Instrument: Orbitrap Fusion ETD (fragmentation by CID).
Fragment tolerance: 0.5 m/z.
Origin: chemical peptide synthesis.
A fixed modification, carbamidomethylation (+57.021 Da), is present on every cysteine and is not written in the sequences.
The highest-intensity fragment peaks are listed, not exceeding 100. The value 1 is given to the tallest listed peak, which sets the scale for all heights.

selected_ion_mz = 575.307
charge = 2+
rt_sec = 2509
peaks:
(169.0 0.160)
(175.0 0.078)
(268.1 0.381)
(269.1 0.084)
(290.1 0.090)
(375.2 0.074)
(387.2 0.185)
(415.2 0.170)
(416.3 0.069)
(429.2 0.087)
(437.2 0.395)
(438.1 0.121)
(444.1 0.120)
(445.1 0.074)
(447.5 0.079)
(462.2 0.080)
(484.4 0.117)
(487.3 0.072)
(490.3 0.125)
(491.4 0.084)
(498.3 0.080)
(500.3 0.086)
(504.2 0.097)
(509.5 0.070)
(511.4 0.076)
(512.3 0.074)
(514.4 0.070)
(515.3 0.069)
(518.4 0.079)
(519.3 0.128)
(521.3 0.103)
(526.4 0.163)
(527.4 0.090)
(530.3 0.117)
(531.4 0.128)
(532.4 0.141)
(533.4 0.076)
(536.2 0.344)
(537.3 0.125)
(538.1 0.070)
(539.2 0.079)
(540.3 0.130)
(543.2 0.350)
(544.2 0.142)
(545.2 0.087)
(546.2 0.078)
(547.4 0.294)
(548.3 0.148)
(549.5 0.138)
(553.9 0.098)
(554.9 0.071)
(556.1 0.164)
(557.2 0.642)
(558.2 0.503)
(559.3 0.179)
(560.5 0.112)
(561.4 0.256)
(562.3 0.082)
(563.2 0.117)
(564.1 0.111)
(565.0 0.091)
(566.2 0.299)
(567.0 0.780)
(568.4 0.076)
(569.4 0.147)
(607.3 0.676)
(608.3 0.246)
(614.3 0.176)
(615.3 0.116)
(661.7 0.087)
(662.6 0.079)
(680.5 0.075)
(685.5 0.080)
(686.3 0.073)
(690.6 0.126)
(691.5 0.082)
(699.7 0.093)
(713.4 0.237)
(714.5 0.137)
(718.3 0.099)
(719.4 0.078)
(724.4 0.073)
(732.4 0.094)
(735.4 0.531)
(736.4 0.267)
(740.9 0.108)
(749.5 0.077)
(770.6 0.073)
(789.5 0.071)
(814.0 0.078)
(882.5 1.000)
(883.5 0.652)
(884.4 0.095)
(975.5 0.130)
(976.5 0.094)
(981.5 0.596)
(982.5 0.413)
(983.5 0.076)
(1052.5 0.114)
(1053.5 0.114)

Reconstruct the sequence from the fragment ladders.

The precursor ion at m/z 575.307 carries charge 2+, so its neutral mass is 1148.599 Da.

y series (read from the C-terminus; start 19.018, water plus a proton):
y1 175.0: +156.0 = R
y2 290.1: +115.1 = D
y3 437.2: +147.1 = F
y4 536.2: +99.0 = V
y5 607.3: +71.1 = A
y6 735.4: +128.1 = K/Q
y7 882.5: +147.1 = F
y8 981.5: +99.0 = V
y9 1052.5: +71.0 = A
Remainder from the last y ion to MH+: 97.1 = P

b ladder as read from the N-terminus, with a proton (1.007) as the base:
b2 169.0: +168.0 = possibly A + P (order not shown)
b3 268.1: +99.1 = V
b4 415.2: +147.1 = F
b5 543.2: +128.0 = K/Q
b6 614.3: +71.1 = A
b7 713.4: +99.1 = V
b9 975.5: +262.1 = possibly D + F, or D + M(+15.99), or M + M, or V + Y (order not shown)
Taking water and the last b ion from MH+ leaves 156.1 = R

The match is the peptide PAVFQAVFDR. Its calculated mass is 1148.598 Da. Caveat: nothing in these steps tells K from Q.

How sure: 0.99
Peaks accounted for: y1 175.0 | y2 290.1 | y3 437.2 | y4 536.2 | y5 607.3 | y6 735.4 | y7 882.5 | y8 981.5 | y9 1052.5 | b2 169.0 | b3 268.1 | b4 415.2 | b5 543.2 | b6 614.3 | b7 713.4 | b9 975.5 | y4-NH3 519.3 | y6-NH3 718.3 | a4 387.2 | a7 685.5 | p-H2O^2 566.2 | y3 13C 438.1 | y4 13C 537.3 | b5 13C 544.2 | y5 13C 608.3 | b7 13C 714.5 | y6 13C 736.4 | y7 13C 883.5 | b9 13C 976.5 | y8 13C 982.5